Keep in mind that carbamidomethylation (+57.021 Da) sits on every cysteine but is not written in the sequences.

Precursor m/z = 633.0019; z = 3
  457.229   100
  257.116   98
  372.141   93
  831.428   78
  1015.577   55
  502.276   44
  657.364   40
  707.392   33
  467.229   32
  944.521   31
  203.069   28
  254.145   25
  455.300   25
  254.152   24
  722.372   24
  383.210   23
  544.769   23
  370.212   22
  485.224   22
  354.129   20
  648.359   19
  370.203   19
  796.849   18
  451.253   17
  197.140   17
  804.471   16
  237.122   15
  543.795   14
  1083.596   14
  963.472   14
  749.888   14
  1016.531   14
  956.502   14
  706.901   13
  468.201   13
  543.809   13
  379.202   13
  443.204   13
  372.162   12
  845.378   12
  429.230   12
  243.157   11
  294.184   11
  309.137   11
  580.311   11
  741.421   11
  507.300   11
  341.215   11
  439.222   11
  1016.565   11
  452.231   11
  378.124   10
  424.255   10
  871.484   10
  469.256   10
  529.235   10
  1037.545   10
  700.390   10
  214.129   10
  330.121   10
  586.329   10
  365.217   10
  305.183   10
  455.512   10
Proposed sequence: [+27.9949]-IDDLVGGLAALSELHAFK
Posterior probability: 85%
Runners-up: none of these [15%]
Mods: formylation on the N-terminus | Formula: C86H137N21O27 | Calculated mass: 1895.9993 Da | Intensity explained: 50% | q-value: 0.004 | Residues the ladder does not order: I1-D2, G6-L8, S12-L14, F17-K18
Ion assignments: 294.18: y2 | 365.22: y3 | 502.28: y4 | 831.43: y7 | 944.52: y8 | 1015.58: y9 | 543.80: y10++ | 657.36: y13++ | 706.90: y14++ | 257.12: b2 | 372.14: b3 | 485.22: b4 | 648.36: y13-H2O++ | 354.13: b3-H2O | 457.23: a4 | 467.23: int SELH | 469.26: int LHAF

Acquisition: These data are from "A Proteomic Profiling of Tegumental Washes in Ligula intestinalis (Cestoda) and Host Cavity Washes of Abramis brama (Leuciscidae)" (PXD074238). The sample: extract: PBS wash with protease inhibitors. For digestion, trypsin was used. Run on timsTOF Pro.